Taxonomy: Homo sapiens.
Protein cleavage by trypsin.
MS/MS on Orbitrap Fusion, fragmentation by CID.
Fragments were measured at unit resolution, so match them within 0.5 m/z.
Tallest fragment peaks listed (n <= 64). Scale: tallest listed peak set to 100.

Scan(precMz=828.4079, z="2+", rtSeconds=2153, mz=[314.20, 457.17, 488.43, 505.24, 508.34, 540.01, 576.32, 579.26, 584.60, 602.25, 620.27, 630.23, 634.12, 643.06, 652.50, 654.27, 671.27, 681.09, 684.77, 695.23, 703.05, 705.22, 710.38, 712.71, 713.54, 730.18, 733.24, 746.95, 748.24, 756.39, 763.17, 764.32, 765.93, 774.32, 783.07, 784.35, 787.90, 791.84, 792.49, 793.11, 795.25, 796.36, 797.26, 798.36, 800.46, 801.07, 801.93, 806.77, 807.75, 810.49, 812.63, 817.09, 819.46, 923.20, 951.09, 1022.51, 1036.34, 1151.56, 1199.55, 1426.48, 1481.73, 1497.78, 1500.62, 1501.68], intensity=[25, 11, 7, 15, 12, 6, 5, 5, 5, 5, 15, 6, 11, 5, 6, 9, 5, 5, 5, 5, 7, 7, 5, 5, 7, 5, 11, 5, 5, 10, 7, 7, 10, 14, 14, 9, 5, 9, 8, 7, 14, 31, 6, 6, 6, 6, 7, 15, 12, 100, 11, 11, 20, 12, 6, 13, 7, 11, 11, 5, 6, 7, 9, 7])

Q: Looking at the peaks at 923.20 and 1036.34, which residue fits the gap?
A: The interval measures 113.14 and matches leucine or isoleucine (L/I), residue mass 113.08.

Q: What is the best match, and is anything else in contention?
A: (+229.16)-GK(+42.01)YIC(+57.02)EEC(+57.02)GIR
Estimated confidence: very high

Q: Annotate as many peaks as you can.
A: 505.24 [y4] | 634.12 [y5] | 763.17 [y6] | 923.20 [y7] | 1036.34 [y8] | 1199.55 [y9] | 457.17 [b2] | 620.27 [b3] | 733.24 [b4] | 1022.51 [b6] | 1151.56 [b7] | 1481.73 [b10] | 602.25 [b3-H2O] | 705.22 [a4] | 819.46 [precursor-H2O++]